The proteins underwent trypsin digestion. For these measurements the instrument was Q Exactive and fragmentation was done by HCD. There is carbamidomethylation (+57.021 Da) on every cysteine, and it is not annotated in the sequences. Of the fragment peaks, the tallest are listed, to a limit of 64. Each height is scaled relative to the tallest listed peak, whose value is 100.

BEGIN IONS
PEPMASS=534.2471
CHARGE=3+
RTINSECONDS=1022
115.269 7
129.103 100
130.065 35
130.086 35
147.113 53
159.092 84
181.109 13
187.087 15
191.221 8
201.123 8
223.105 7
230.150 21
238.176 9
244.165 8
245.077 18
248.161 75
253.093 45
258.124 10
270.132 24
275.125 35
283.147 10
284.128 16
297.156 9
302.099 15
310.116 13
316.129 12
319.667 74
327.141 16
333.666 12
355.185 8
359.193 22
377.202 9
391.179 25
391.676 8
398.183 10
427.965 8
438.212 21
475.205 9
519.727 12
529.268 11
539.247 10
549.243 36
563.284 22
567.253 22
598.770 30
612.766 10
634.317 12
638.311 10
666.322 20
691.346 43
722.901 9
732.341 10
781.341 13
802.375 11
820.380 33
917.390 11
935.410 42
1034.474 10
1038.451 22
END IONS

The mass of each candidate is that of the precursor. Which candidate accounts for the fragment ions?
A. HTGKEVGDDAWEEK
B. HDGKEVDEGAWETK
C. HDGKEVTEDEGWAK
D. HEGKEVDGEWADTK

Answer: B
How many b and y ions match? 5 for A, 22 for B, 11 for C and 4 for D.

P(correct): 99%
Ions assigned: {"147.113": "y1", "248.161": "y2", "377.202": "y3", "563.284": "y4", "634.317": "y5", "691.346": "y6", "820.380": "y7", "935.410": "y8", "1034.474": "y9", "732.341": "y13 2+", "253.093": "b2", "310.116": "b3", "438.212": "b4", "567.253": "b5", "284.128": "b5 2+", "666.322": "b6", "333.666": "b6 2+", "781.341": "b7", "391.179": "b7 2+", "1038.451": "b10", "519.727": "b10 2+", "612.766": "b11 2+", "129.103": "y1-H2O", "130.086": "y1-NH3", "230.150": "y2-H2O", "359.193": "y3-H2O", "802.375": "y7-H2O", "917.390": "y8-H2O", "549.243": "b5-H2O", "275.125": "b5-H2O 2+", "475.205": "b9-H2O 2+", "245.077": "internal DE", "258.124": "internal AW", "302.099": "internal DEG", "316.129": "internal WE", "159.092": "Imm-W"}